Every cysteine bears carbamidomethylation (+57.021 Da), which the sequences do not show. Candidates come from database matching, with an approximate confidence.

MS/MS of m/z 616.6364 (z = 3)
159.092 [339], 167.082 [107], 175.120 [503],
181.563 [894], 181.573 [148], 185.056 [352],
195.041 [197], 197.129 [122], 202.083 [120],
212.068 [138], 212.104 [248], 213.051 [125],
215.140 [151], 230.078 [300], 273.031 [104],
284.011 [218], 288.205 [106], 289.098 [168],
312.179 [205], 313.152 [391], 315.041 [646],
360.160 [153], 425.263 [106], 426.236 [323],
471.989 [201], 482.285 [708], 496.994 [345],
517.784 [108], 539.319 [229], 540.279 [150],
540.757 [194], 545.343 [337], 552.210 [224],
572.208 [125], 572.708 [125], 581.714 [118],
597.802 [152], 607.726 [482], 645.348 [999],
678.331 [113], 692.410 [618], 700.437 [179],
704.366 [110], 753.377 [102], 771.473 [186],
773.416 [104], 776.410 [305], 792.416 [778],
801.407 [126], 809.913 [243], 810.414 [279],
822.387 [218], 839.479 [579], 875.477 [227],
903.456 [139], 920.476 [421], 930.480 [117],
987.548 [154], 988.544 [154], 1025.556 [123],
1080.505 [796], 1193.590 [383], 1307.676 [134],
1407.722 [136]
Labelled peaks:
175.120 → y1 +R
312.179 → y2 +H
425.263 → y3 +L
482.285 → y4 +G
645.348 → y5 +Y
792.416 → y6 +F
920.476 → y7 +Q
1080.505 → y8 +C
540.757 → y8^2
1193.590 → y9 +I
1407.722 → y11 +TL
704.366 → y11^2
809.913 → y13^2 +PN
540.279 → y13^3
230.078 → b2 +DN
903.456 → y7-NH3
801.407 → y13-NH3^2
212.068 → b2-H2O
213.051 → b2-NH3
202.083 → a2
313.152 → PNT internal
426.236 → PNTL internal
539.319 → PNTLI internal
810.414 → y13^2 iso1
Top hit: DNPNTLICQFYGLHR
Confidence in the match: 99%
Error: +4.8 ppm | Backbone bonds with an ion: 11 of 14 | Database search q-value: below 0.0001 | Residues whose order the peaks leave open: D1-N2, P3-N4, T5-L6

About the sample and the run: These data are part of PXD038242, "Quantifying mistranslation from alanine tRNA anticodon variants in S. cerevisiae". Sample species: Saccharomyces cerevisiae. Sample conditions: material: cells; medium: medium lacking leucine and uracil. Digestion of the proteins employed trypsin. Mass spectrometer: Orbitrap Eclipse. Fragmentation method: HCD.